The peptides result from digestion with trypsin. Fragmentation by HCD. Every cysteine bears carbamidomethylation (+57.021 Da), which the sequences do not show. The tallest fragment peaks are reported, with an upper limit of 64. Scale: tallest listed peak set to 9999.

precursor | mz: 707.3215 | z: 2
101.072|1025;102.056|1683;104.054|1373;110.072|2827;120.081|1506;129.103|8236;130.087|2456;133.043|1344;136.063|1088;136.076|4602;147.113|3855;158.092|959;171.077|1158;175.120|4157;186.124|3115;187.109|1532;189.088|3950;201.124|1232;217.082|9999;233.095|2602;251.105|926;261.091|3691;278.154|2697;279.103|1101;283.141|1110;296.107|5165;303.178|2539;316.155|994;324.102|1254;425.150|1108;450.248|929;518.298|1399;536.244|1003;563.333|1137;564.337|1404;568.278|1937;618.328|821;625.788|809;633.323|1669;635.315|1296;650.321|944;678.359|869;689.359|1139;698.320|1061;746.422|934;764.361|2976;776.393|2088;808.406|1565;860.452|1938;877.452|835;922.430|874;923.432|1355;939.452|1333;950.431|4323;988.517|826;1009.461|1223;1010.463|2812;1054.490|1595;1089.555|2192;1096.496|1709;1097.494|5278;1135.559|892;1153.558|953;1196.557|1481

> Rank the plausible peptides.
YDGKWEVEEMK - high

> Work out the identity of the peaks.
{"immonium E": 102.056, "immonium M": 104.054, "y1-H2O": 129.103, "y1-NH3": 130.087, "immonium Y": 136.076, "y1": 147.113, "a2": 251.105, "b2-H2O": 261.091, "y2": 278.154, "y4": 536.244, "y9 2+": 568.278, "y10 2+": 625.788, "y5": 635.315, "precursor-H2O 2+": 698.320, "y6": 764.361, "y7": 950.431, "y9": 1135.559}

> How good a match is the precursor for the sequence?
Compared with the calculated m/z (707.3214), the error amounts to +0.2 ppm.